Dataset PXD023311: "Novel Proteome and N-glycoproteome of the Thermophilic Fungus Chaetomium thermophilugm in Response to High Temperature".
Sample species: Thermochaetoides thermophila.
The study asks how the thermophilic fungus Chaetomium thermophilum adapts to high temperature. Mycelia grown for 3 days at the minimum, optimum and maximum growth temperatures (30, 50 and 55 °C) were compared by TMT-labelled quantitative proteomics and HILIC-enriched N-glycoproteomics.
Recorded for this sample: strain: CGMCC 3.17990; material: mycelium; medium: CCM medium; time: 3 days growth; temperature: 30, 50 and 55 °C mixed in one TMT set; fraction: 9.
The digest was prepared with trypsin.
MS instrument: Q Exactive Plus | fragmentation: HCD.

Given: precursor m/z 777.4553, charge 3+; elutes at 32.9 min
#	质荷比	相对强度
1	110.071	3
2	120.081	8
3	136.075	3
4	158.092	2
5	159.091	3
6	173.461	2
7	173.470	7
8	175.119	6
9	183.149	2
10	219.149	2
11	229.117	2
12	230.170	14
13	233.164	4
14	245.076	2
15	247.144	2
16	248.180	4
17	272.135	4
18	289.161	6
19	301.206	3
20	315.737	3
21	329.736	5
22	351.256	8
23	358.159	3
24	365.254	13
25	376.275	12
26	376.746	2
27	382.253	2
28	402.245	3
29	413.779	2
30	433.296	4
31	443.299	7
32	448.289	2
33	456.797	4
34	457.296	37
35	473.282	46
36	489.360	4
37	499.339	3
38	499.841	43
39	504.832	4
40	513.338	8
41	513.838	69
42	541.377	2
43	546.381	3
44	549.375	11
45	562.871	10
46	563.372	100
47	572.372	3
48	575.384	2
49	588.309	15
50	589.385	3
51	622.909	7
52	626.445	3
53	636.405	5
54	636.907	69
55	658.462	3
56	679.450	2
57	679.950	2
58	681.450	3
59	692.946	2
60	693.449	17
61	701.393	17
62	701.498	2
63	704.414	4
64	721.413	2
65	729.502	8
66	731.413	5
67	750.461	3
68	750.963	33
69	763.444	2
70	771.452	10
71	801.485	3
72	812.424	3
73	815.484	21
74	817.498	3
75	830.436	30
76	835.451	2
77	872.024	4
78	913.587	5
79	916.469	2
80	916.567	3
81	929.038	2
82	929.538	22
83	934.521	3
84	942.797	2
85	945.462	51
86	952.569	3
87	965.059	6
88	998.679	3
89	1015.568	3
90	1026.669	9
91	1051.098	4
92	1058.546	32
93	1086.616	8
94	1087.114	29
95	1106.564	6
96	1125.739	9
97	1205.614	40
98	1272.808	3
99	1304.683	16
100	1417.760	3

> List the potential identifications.
#1 [TMT6plex]-AK[TMT6plex]APSIVFIDELDAIGGR - very high, 99%

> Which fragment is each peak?
563.372 [b(7)^2+], 513.838 [b(6)^2+], 636.907 [b(8)^2+], 945.462 [y(9)], 473.282 [y(5)], 1205.614 [y(11)], 457.296 [b(5)^2+], 750.963 [b(10)^2+], 1058.546 [y(10)], 830.436 [y(8)], 929.538 [b(13)^2+], 815.484 [b(11)^2+], 693.449 [b(9)^2+], 701.393 [y(7)], 1304.683 [y(12)], 588.309 [y(6)], 230.170 [intact tag], 365.254 [b(3)^2+], 771.452 [precursor-H2O^3+], 1026.669 [b(6)], 1125.739 [b(7)], 729.502 [b(3)], 120.081 [Imm-F], 289.161 [y(3)], 175.119 [y(1)], 965.059 [b(14)^2+], 329.736 [b(2)^2+], 913.587 [b(5)], 272.135 [y(3)-NH3], 872.024 [b(12)^2+], 504.832 [b(6)-H2O^2+], 1272.808 [b(8)], 402.245 [y(4)], 301.206 [b(1)], 658.462 [b(2)], 1015.568 [y(17)^2+], 998.679 [a(6)], 812.424 [y(8)-H2O], 358.159 [IDE internal], 1417.760 [y(13)], 413.779 [b(4)^2+], 158.092 [y(1)-NH3], 245.076 [DE internal], 247.144 [VF internal], 448.289 [b(5)-H2O^2+], 219.149 [VF-CO internal], 229.117 [ID internal]